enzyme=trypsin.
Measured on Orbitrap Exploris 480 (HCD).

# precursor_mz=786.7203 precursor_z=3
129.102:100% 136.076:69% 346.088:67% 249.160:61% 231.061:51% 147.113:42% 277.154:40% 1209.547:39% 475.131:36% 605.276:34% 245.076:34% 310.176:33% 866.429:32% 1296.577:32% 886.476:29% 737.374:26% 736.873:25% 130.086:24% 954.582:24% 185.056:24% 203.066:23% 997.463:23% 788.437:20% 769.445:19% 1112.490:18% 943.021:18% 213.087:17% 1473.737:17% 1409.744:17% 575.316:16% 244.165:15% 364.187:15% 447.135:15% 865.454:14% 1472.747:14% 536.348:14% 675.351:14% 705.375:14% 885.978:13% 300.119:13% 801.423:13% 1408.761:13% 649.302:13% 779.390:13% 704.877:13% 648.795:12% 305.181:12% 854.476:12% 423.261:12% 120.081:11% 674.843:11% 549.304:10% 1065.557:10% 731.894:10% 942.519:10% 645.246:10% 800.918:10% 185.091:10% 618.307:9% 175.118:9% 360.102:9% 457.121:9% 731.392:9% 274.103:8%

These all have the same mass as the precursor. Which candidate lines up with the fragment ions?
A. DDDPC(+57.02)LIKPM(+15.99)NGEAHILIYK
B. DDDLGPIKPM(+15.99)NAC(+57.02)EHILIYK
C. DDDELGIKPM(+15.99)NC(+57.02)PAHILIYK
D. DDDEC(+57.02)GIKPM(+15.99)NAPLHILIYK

C, peptide DDDELGIKPM(+15.99)NC(+57.02)PAHILIYK.

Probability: 0.99
Peak identities:
- 147.113: y1 +K
- 310.176: y2 +Y
- 423.261: y3 +I
- 536.348: y4 +L
- 954.582: y8
- 1472.747: y12
- 736.873: y12++
- 800.918: y13++ +K
- 885.978: y15++ +GI
- 942.519: y16++ +L
- 231.061: b2 +DD
- 346.088: b3 +D
- 475.131: b4 +E
- 645.246: b6 +LG
- 129.102: y1-H2O
- 130.086: y1-NH3
- 549.304: y9-NH3++
- 704.877: y12-CH4SO++
- 457.121: b4-H2O
- 1112.490: b10-H2O
- 203.066: a2
- 447.135: a4
- 360.102: DDE internal
- 136.076: immonium Y
- 705.375: y12-CH4SO++ M+1
- 737.374: y12++ M+1
- 801.423: y13++ M+1
- 943.021: y16++ M+1